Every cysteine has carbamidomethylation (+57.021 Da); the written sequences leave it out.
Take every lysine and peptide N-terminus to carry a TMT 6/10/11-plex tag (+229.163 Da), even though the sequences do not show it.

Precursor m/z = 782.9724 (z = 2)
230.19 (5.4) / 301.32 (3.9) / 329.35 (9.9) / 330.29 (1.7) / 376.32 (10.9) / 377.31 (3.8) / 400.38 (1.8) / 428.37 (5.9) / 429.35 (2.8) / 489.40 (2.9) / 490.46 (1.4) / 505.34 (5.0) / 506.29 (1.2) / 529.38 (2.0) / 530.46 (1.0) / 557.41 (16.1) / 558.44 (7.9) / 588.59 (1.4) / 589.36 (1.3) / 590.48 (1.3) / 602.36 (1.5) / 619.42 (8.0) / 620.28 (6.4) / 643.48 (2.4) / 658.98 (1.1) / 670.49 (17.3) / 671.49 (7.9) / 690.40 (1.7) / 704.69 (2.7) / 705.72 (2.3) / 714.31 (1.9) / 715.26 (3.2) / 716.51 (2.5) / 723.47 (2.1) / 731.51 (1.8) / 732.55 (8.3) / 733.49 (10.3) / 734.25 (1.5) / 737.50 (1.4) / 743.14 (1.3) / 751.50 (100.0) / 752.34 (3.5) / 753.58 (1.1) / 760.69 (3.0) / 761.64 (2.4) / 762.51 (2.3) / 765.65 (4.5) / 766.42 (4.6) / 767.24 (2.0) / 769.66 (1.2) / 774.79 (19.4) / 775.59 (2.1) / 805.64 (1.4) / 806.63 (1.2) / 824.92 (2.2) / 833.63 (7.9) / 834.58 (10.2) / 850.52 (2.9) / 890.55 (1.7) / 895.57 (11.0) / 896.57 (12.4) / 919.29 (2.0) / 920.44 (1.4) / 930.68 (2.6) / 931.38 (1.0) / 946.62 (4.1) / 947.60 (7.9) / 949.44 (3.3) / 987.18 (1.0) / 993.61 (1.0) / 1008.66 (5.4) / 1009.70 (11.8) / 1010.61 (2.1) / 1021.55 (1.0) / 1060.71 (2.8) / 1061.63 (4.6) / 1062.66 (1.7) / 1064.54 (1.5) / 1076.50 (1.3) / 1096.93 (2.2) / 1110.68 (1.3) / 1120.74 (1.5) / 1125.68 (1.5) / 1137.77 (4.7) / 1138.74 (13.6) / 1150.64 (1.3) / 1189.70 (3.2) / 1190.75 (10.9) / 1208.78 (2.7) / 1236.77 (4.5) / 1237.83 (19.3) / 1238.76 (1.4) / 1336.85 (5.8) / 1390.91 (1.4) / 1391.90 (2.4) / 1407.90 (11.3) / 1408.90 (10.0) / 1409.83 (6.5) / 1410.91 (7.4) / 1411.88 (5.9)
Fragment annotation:
a1: 301.32
b1: 329.35
y1: 376.32
y1 iso1: 377.31
b2: 428.37
y2: 505.34
y2 iso1: 506.29
b3: 557.41
b3 iso1: 558.44
y3: 619.42
b4: 670.49
b4 iso1: 671.49
y4: 732.55
parent-NH3²⁺: 774.79
b5: 833.63
y5: 895.57
b6: 946.62
y6: 1008.66
b7: 1060.71
y7: 1137.77
b8: 1189.70
y8: 1236.77
Best candidate: VVELYLNEK
Estimated confidence: 99%
Molecular formula: C67[13C]8H123N13[15N]2O20; Calculated monoisotopic mass: 1563.9278 Da; Explained intensity: 31%; Bonds covered: 8 of 8; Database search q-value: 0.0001; Protein match: Paired amphipathic helix protein Sin3b (SIN3B, O75182); Protein positions: 909-917; Taxon: Homo sapiens; Residues the ladder does not order: none

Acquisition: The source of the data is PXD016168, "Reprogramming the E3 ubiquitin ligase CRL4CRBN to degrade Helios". The sample analysed here came from Homo sapiens. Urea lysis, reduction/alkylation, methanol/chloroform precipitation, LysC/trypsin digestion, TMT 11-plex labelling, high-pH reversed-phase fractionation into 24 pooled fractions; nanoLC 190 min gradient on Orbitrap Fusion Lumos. Recorded for this sample: run type: fraction series; strain: Jurkat; material: cells; health: T-cell acute lymphoblastic leukemia cell line; time: 4 hours; tmt channels: vehicle (DMSO) x3, ALV1 1 µM, ALV2 1 µM; fraction: 17. Protein digestion was performed with trypsin. MS/MS on Orbitrap Fusion Lumos, fragmentation by CID. Fragment m/z values are accurate only to about 0.5.